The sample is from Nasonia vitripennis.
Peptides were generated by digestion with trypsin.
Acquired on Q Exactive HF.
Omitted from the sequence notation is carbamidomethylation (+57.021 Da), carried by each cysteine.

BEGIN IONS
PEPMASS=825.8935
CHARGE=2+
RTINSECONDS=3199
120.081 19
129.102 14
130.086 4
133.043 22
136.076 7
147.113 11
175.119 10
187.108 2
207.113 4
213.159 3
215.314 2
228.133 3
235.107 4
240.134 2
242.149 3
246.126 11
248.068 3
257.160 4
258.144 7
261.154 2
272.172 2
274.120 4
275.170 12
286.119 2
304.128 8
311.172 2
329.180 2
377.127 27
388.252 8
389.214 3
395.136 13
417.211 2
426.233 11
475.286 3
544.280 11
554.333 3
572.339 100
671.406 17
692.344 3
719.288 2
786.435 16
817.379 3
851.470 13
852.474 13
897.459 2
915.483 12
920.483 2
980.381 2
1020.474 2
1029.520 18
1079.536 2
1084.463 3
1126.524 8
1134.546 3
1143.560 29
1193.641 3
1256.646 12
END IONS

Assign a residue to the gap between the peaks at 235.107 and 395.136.
It works out to 160.029, which fits cysteine (C) with carbamidomethylation (residue mass 160.031).

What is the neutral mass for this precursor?
First m/z − 1.00728, then × 2: 1649.772 Da.

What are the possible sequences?
  FSCLNNEDVPSLQK (99%)

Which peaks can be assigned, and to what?
572.34 y5 | 1143.56 y10 | 377.13 b3-H2O | 133.04 immonium C(cam) | 120.08 immonium F | 1029.52 y9 | 671.41 y6 | 786.44 y7 | 129.10 y1-H2O | 395.14 b3 | 915.48 y8 | 1256.65 y11 | 275.17 y2 | 426.23 int PSLQ | 246.13 int CL-CO | 147.11 y1 | 1126.52 y10-NH3 | 388.25 y3 | 258.14 y2-NH3 | 235.11 b2 | 130.09 y1-NH3 | 257.16 y2-H2O | 274.12 int CL | 207.11 a2 | 228.13 int LN | 554.33 y5-H2O | 817.38 precursor-NH3²⁺ | 475.29 y4 | 248.07 int SC | 242.15 int LQ | 980.38 b8 | 897.46 y8-H2O | 719.29 b6-NH3 | 329.18 int SLQ | 311.17 int SLQ-H2O